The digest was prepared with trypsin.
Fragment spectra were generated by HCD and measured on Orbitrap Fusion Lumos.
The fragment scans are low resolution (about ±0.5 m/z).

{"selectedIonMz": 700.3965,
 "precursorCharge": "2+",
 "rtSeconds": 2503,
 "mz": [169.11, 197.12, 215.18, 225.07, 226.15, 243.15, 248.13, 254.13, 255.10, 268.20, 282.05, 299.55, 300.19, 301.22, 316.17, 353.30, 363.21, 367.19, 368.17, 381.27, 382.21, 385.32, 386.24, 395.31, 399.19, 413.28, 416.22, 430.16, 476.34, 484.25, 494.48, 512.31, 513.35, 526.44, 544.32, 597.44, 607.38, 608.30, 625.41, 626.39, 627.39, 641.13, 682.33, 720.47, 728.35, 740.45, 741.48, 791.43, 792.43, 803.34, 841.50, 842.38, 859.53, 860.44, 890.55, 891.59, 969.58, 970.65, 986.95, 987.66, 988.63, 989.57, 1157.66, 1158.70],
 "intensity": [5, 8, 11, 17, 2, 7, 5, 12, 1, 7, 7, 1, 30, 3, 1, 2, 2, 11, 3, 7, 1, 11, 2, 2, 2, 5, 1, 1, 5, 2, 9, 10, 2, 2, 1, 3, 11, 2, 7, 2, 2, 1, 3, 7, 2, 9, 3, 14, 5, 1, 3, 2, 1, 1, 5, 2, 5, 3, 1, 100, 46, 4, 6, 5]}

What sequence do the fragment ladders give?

From precursor m/z 700.3965 and charge 2+, the neutral mass comes to 1398.778 Da.

y ladder as read from the C-terminus, with water plus a proton (19.018) as the base:
y2 248.13: +229.11 = a gap consistent with D + N, or K/Q + T
y3 363.21: +115.08 = D
y4 476.34: +113.13 = L/I
y5 607.38: +131.04 = M
y6 720.47: +113.09 = L/I
y7 791.43: +70.96 = A
y8 890.55: +99.12 = V
y9 987.66: +97.11 = P
y11 1157.66: +170.00 = a gap consistent with A + V, or G + L/I
From the last y ion to the whole peptide (MH+): 242.13 = a gap consistent with E + L/I, or K/Q + N

Reading the b ions from the N-terminus, with a proton (1.007) as the start:
b2 243.15: +242.14 = a gap consistent with E + L/I, or K/Q + N
b3 300.19: +57.04 = G
b4 413.28: +113.09 = L/I

These singly charged ions give only part of the sequence: [242.14 Da]GLPVALMLD[229.11 Da]. Each L may be isoleucine.

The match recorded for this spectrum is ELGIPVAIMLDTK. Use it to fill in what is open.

- EL: calculated 242.127, observed 242.14
- TK: calculated 229.143, observed 229.11
Total: 1398.779 Da calculated, 1398.778 Da from the precursor.

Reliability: very high
Ion assignments:
y2 248.13
y3 363.21
y4 476.34
y5 607.38
y6 720.47
y7 791.43
y8 890.55
y9 987.66
y9²⁺ 494.48
y11 1157.66
b2 243.15
b3 300.19
b4 413.28
y9-H2O 969.58
b2-H2O 225.07
b3-H2O 282.05
b4-H2O 395.31
a2 215.18
a4 385.32
y5 isotope 608.30
y7 isotope 792.43
y8 isotope 891.59
y9 isotope 988.63
y11 isotope 1158.70